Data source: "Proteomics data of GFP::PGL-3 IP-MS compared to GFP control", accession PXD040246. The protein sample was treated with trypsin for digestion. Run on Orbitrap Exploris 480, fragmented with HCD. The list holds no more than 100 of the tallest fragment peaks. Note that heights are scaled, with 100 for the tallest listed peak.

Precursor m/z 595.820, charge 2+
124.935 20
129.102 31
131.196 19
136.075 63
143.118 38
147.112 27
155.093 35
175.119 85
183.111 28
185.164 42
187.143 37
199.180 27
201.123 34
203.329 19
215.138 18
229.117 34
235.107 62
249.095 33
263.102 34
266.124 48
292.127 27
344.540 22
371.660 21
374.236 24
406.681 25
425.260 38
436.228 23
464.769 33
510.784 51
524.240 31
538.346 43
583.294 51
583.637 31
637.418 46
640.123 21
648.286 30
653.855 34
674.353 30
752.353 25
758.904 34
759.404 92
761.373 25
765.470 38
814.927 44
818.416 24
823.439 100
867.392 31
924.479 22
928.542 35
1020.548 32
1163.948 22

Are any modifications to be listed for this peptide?
Modifications to report: none.

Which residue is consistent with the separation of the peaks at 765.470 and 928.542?
gap=163.072; residue=tyrosine (Y); residue mass=163.063

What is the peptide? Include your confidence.
DFYQVLIHR
Confidence: 0.99

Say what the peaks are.
136.075 (imm(Y)), 175.119 (y1), 235.107 (a2), 263.102 (b2), 425.260 (y3), 464.769 (y7^2), 538.346 (y4), 637.418 (y5), 765.470 (y6), 928.542 (y7)

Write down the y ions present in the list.
y1, y3, y4, y5, y6 and y7.

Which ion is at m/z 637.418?
The peak at m/z 637.418 comes from y5, that is, the last 5 residues (VLIHR), charge 1+.